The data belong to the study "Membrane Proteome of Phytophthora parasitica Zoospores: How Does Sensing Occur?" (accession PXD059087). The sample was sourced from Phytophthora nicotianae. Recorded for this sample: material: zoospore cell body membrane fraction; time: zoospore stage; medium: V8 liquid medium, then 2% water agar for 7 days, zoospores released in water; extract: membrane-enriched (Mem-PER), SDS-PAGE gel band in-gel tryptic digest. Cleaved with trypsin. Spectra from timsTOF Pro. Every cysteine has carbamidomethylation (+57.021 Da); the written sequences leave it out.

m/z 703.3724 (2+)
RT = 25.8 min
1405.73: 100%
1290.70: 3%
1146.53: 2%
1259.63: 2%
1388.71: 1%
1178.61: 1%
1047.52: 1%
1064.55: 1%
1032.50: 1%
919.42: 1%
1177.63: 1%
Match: DIIEFREENLK
ID confidence: 90%
Competing matches: nothing close
Monoisotopic mass: 1404.7249 Da
Precursor error: +3.8 ppm
Share of listed intensity explained: 97%
Cleavages seen: 6 of 10
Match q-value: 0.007
Precursor neutral mass: 1404.730 Da
Order not shown by the fragments: E4-E8
Explained peaks: 1405.73 [precursor], 1290.70 [y10], 1146.53 [b9], 1259.63 [b10], 1047.52 [y8-NH3], 1064.55 [y8], 1032.50 [b8], 1177.63 [y9]